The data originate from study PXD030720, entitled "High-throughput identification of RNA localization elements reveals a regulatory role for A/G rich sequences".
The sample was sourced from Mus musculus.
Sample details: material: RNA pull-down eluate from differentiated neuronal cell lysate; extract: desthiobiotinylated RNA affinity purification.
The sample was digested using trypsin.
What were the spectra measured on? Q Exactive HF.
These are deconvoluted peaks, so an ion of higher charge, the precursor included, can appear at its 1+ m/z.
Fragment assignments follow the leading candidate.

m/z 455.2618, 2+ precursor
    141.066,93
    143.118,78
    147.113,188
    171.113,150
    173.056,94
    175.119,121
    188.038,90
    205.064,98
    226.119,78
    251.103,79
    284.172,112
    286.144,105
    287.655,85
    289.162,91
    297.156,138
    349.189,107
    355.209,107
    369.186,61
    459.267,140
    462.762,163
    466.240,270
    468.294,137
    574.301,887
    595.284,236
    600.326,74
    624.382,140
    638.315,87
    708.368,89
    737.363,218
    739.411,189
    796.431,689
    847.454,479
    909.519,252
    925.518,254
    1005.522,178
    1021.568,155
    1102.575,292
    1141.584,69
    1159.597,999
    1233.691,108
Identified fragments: 147.11 is y1 | 284.17 is y2 | 355.21 is y3 | 468.29 is y4 | 624.38 is y6 | 739.41 is y7 | 796.43 is y8 | 171.11 is b2 | 143.12 is a2 | 909.52 is precursor
Candidate sequences:
#1 LGDGVIAHK | very high
Mods: none | Formula: C40H68N12O12 | Calculated mass: 908.5080 Da | Precursor error: +1.2 ppm | Explained intensity: 26% | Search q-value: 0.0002 | Organism: Mus musculus | Neutral mass: 908.509 Da | Residues the ladder does not order: G4-V5